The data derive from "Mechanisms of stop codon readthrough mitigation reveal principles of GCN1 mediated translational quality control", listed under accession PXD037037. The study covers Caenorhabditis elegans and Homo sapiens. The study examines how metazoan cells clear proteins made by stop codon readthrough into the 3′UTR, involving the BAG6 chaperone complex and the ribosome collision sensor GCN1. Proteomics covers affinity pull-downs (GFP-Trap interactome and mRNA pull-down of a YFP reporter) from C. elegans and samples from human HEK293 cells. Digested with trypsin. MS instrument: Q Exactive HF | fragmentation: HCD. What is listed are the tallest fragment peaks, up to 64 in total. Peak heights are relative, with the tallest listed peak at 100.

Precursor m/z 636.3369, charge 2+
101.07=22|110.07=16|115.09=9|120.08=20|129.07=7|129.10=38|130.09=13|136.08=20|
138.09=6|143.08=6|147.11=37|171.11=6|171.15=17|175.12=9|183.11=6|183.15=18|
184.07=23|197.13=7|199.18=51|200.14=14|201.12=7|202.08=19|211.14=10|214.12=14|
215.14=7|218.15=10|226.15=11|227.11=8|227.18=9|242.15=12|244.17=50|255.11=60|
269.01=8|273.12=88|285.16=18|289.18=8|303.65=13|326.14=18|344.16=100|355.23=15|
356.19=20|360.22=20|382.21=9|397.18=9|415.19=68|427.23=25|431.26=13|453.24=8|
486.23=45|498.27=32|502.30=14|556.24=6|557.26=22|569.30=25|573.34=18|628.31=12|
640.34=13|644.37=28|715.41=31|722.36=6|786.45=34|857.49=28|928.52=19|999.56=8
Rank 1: (+43.01)-QTAAAAALVEQR [90%]
Formula: C52H90N18O19; Theoretical neutral mass: 1270.6630 Da; Explained intensity: 49%; Protein match: Apoptotic enhancer 1 protein (ape-1, Q9XVN3); Measured neutral mass: 1270.659 Da
Peaks accounted for: 101.07 imm Q, 115.09 int. AA-CO, 143.08 int. AA, 175.12 y1, 214.12 int. AAA, 255.11 b2-H2O, 273.12 b2, 285.16 int. AAAA, 326.14 b3-H2O, 344.16 b3, 355.23 int. AALV, 397.18 b4-H2O, 415.19 b4, 486.23 b5, 557.26 b6, 628.31 b7, 644.37 y5, 715.41 y6, 786.45 y7, 857.49 y8, 928.52 y9, 999.56 y10